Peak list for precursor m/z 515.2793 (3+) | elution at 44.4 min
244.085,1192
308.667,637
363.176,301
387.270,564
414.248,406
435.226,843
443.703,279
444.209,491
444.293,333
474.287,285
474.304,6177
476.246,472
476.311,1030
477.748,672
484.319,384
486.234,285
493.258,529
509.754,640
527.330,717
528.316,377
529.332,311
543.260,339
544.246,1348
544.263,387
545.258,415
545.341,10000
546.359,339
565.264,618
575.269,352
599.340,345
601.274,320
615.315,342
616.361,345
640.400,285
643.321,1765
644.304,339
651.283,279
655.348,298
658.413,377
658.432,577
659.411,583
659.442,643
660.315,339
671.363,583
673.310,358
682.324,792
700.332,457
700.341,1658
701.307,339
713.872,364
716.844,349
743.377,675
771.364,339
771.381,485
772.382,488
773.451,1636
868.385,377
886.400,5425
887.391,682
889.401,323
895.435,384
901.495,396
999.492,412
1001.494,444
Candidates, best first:
* VSHGYVGADIASLVR, probability 0.99
Modified residues: none
Chemical formula: C68H110N20O21
Precursor error: +0.4 ppm
Intensity explained: 63%
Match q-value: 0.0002
Residues the ladder does not order: V1-Y5, L13-R15
Assigned peaks: y5 at 545.341, y4 at 474.304, b9 at 886.400, b6 at 643.321, b7 at 700.341, y7 at 773.451, b5 at 544.246, b7-H2O at 682.324, y5-H2O at 527.330, y6 at 658.432, y3 at 387.270, b8 isotope at 772.382, b8 at 771.381, b10 at 999.492, y9 at 901.495, y5-NH3 at 528.316, b9-H2O at 868.385, y14-H2O^2 at 713.872, b4-H2O at 363.176, b9^2 at 443.703

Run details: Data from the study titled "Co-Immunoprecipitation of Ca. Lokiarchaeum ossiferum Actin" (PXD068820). Sample organism: Candidatus Lokiarchaeum ossiferum. Experimental condition: material: formaldehyde-crosslinked cell lysate; treatment: anti-Lokiactin antibody pull-down; extract: immunoprecipitation, on-bead digest. Digestion: trypsin. Data acquired on timsTOF HT.